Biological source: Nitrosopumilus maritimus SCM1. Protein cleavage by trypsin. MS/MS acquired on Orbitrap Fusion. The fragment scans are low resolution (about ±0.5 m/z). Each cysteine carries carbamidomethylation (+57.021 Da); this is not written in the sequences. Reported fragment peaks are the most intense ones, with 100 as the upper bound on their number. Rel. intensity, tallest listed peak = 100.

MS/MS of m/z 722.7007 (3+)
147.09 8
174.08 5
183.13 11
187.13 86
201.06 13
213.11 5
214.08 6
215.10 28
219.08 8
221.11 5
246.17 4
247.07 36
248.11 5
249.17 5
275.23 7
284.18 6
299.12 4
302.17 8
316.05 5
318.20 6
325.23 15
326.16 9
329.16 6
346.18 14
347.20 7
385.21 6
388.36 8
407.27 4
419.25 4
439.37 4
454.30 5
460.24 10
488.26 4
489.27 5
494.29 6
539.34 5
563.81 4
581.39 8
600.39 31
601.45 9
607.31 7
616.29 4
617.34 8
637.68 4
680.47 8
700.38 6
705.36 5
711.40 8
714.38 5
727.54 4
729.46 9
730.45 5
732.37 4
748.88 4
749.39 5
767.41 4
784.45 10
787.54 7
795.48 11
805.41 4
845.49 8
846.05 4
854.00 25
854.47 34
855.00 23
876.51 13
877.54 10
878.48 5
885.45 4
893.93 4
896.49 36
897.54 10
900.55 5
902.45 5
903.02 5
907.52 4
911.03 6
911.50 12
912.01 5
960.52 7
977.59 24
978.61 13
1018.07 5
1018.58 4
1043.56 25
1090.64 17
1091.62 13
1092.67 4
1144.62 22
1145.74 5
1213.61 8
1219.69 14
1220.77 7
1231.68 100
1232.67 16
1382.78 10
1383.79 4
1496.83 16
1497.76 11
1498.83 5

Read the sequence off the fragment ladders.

The precursor's neutral mass is 2165.080 Da, given m/z 722.7007 and charge 3+.

Take water plus a proton (19.018) as the start and read the y series from the C-terminus:
y1 147.09: +128.07 = K/Q
y2 275.23: +128.14 = K/Q
y3 388.36: +113.13 = L/I
y5 600.39: +212.03 = possibly D + P, or L/I + V (order not shown)
y6 729.46: +129.07 = E
y7 876.51: +147.05 = F
y8 977.59: +101.08 = T
y9 1090.64: +113.05 = L/I
y10 1219.69: +129.05 = E
y11 1382.78: +163.09 = Y
y12 1496.83: +114.05 = N
Interval from the last y ion to the full peptide (MH+): 669.26 = a gap (residues unknown)

b series from the N-terminal end, starting value H+ (1.007):
b2 247.07: +246.06 = possibly D + M, or F + V, or M(+15.99) + V (order not shown)
b3 346.18: +99.11 = V
b4 460.24: +114.06 = N
b(n) 784.45: +324.21 = a gap (residues unknown)

From b 460.24, y 1496.83 and the neutral mass: 210.02 = possibly L/I + P (order not shown)

So far the sequence reads [246.06]VN[210.02]NYELTFE[212.03]L(K/Q)(K/Q), with masses in place of the unread parts. L = Leu or Ile.

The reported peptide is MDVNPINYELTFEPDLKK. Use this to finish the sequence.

The gap of 246.06 is MD, calculated 246.067.
The gap of 210.02 is PI, calculated 210.137.
The gap of 212.03 is PD, calculated 212.080.
Whole peptide: calculated 2165.071 Da, measured 2165.080.

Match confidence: very strong
Peak assignments: 247.07 = b2 | 600.39 = y5 | 854.00 = y14(2+) | 977.59 = y8 | 1090.64 = y9 | 1496.83 = y12 | 1219.69 = y10 | 346.18 = b3 | 876.51 = y7 | 1091.62 = y9 isotope | 978.61 = y8 isotope | 1497.76 = y12 isotope | 1382.78 = y11 | 784.45 = b7 | 460.24 = b4 | 729.46 = y6 | 601.45 = y5 isotope | 147.09 = y1 | 388.36 = y3 | 219.08 = a2 | 711.40 = y6-18 | 1220.77 = y10 isotope | 275.23 = y2 | 318.20 = a3 | 911.03 = y15(2+) | 1018.07 = y17(2+) | 489.27 = y8(2+) | 730.45 = y6 isotope | 767.41 = b7-17 | 748.88 = y12(2+) | 1383.79 = y11 isotope | 805.41 = y13(2+)